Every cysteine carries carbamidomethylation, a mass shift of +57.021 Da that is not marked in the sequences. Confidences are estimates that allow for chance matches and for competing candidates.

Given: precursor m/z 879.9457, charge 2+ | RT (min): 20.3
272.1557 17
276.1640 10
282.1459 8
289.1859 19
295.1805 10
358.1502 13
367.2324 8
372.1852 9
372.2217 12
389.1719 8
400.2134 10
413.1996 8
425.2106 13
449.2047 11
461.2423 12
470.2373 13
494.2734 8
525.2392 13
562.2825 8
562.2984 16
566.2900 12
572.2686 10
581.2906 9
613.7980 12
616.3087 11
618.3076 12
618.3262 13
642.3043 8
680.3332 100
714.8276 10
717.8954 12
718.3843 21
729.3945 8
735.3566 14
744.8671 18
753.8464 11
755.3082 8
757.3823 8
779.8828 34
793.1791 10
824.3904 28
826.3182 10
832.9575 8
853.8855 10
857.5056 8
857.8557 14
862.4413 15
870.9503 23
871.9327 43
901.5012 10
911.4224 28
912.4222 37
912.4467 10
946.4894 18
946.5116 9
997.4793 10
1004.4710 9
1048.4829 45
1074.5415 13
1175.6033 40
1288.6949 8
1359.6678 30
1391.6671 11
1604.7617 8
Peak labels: [(680.3332, "y12^2"), (1048.4829, "y9"), (779.8828, "y14^2"), (1359.6678, "y12"), (824.3904, "y7"), (911.4224, "y8"), (870.9503, "parent-18^2"), (272.1557, "b3"), (562.2984, "y5"), (735.3566, "y13-18^2"), (372.2217, "a4"), (461.2423, "y4"), (400.2134, "b4"), (581.2906, "y10^2")]
Match: SIAQPTLHSFDTAQSR, 99%
Mods: none
Theoretical neutral mass: 1757.8697 Da
Precursor mass error: +4.1 ppm
Bonds covered: 9 of 15
Protein match: Regulator of G-protein signaling 18 (Rgs18, Q99PG4)
Neutral mass: 1757.877 Da

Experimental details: The sample comes from Mus musculus. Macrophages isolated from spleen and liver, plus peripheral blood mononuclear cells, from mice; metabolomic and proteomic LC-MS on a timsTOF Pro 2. Sample conditions: material: spleen macrophages; health: beta-thalassemia; genotype: Hbbth3/+ (heterozygous beta1/beta2 globin deletion). The protease used was trypsin. The experiment used timsTOF Pro 2 as its mass spectrometer.